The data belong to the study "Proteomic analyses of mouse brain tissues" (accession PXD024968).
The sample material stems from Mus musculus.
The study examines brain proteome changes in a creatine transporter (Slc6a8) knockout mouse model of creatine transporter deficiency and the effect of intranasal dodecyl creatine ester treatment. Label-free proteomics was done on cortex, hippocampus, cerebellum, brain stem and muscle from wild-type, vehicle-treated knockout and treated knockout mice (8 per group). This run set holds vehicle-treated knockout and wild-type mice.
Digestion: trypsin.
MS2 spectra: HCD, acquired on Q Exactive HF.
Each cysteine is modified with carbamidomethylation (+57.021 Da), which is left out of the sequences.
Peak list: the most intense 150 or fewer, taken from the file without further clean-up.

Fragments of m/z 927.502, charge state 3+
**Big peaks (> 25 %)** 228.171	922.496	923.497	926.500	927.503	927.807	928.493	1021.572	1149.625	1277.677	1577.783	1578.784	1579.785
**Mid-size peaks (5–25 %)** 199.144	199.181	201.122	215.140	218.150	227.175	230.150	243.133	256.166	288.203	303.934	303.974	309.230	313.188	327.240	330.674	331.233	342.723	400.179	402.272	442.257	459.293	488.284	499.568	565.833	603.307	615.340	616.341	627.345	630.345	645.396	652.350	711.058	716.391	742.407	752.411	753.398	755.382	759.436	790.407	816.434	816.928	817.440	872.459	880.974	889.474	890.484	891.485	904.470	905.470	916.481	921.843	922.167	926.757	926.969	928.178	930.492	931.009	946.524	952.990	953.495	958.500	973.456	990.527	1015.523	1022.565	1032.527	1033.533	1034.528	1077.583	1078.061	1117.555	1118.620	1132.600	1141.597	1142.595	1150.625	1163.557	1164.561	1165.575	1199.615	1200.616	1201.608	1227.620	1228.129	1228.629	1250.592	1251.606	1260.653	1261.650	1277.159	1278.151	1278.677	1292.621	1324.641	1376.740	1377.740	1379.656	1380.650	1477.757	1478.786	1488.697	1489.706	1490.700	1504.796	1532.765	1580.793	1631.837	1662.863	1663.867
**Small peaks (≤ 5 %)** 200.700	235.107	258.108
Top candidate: VKVGNEYVTKGQTVQQVYNSVGALAK - confident
Molecular formula: C123H202N34O39; Share of listed intensity explained: 44%; Bonds covered: 19 of 25; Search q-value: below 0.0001
Peak identities:
201.122: y2-NH3+
218.150: y2+
228.171: b2+
230.150: y5++
256.166: int. ALA
309.230: b3-H2O+
313.188: int. GALA
327.240: b3+
331.233: y3+
402.272: y4+
442.257: y5-NH3+
459.293: y5+
627.345: b6+
630.345: y12-H2O++
645.396: y7+
652.350: b12++
742.407: y8-NH3+
752.411: b14++
759.436: y8+
790.407: b7+
816.434: b15++
816.928: b15++ isotope
872.459: b8-NH3+
889.474: b8+
890.484: b8+ isotope
891.485: b8+ 2nd isotope
904.470: y9-H2O+
905.470: y9-H2O+ isotope
921.843: prec-NH3+++
922.496: y9+
923.497: y9+ isotope
927.503: prec+++
946.524: y18++
990.527: b9+
1021.572: y10+
1077.583: y20++
1118.620: b10+
1132.600: y11-NH3+
1149.625: y11+
1150.625: y11+ isotope
1227.620: y23++
1228.129: y23++ isotope
1228.629: y23++ 2nd isotope
1260.653: y12-NH3+
1261.650: y12-NH3+ isotope
1277.159: y24++
1277.677: y12+
1278.677: y12+ isotope
1376.740: y13+
1377.740: y13+ isotope
1662.863: y16+
1663.867: y16+ isotope